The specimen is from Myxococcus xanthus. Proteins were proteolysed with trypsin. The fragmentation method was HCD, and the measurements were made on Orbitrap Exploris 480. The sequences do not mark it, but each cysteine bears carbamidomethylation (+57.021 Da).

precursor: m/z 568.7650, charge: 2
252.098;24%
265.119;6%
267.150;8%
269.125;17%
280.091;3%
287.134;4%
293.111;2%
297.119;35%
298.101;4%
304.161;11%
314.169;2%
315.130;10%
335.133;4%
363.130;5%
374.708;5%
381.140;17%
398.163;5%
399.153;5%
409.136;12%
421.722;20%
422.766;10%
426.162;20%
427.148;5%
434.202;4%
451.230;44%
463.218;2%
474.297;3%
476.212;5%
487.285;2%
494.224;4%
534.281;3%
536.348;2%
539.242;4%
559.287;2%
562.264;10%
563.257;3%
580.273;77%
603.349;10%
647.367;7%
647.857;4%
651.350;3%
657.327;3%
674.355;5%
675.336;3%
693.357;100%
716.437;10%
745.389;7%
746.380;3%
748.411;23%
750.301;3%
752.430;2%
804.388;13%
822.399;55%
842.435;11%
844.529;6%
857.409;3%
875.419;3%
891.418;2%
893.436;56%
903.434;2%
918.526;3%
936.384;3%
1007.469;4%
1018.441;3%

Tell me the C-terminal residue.
The residue is arginine (R).

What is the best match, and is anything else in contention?
1. ENAELEFER	99%

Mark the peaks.
287.134 (a3); 297.119 (b3-H2O); 298.101 (b3-NH3); 304.161 (y2); 314.169 (internal AEL); 315.130 (b3); 426.162 (b4-H2O); 427.148 (b4-NH3); 434.202 (y3-NH3); 451.230 (y3); 539.242 (b5-H2O); 562.264 (y4-H2O); 580.273 (y4); 693.357 (y5); 804.388 (y6-H2O); 822.399 (y6); 875.419 (y7-H2O); 893.436 (y7)

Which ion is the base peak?
m/z 693.357 is y5: the last 5 residues (LEFER), charge 1+.

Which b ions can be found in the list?
b3.

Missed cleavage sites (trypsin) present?
There are none.